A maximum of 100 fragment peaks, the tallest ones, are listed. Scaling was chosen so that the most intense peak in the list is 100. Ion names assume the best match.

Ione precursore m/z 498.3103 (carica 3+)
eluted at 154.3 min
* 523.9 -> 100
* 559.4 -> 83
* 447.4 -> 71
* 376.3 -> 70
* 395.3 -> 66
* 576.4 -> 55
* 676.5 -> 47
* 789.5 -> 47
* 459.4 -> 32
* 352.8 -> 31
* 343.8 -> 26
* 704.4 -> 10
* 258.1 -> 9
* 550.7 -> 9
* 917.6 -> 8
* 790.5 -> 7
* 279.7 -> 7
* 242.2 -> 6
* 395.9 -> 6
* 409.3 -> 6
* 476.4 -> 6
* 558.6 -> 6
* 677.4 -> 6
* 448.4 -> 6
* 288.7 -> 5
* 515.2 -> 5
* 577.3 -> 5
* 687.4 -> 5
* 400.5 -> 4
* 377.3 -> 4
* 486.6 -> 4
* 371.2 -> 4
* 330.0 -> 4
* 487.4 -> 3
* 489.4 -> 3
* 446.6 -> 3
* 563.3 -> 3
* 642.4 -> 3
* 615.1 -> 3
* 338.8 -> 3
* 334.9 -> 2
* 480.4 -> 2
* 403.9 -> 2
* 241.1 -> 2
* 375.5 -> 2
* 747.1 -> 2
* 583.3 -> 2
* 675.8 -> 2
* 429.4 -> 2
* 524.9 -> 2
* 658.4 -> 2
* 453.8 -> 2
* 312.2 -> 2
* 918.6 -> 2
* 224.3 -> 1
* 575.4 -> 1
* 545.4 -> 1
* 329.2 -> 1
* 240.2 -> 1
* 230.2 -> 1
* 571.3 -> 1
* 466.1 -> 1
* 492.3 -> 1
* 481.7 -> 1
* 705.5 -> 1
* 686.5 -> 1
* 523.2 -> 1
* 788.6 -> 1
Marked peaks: y3 2+ (288.7), b4 2+ (338.8), y4-H2O 2+ (343.8), y4 2+ (352.8), y1 (376.3), b5 2+ (395.3), y5 2+ (409.3), y2 (447.4), b6 2+ (459.4), b2 (476.4), b7 2+ (523.9), b8-H2O 2+ or y8-NH3 2+ (550.7), b3 (563.3), y3 (576.4), y3 13C (577.3), b4 (676.5), b4 13C (677.4), y4-NH3 (687.4), y4 (704.4), y4 13C (705.5), b5 (789.5), b5 13C (790.5), b6 (917.6), b6 13C (918.6)
ID: [TMT6plex]-FVSLLQEAK[TMT6plex]
Confidence: 0.99
Modified residues: a TMT 6/10/11-plex tag on the N-terminus and a TMT 6/10/11-plex tag on K9; Elemental formula: C64[13C]8H119N13[15N]2O18; Share of listed intensity explained: 75%; Bond coverage: 7 of 8; Order taken from the database: F1-V2

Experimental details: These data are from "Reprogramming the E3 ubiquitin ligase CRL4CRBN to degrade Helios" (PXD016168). The material is from Homo sapiens. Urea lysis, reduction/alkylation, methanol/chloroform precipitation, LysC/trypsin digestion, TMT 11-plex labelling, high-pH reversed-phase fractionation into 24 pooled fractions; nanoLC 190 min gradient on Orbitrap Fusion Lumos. Experimental condition: run type: fraction series; strain: Jurkat; material: cells; health: T-cell acute lymphoblastic leukemia cell line; time: 4 hours; tmt channels: vehicle (DMSO) x3, ALV1 1 µM, ALV2 1 µM; fraction: 3. For digestion, trypsin was used. The peptide ions were fragmented by CID; the mass spectrometer was Orbitrap Fusion Lumos. The fragment scans are low resolution (about ±0.5 m/z).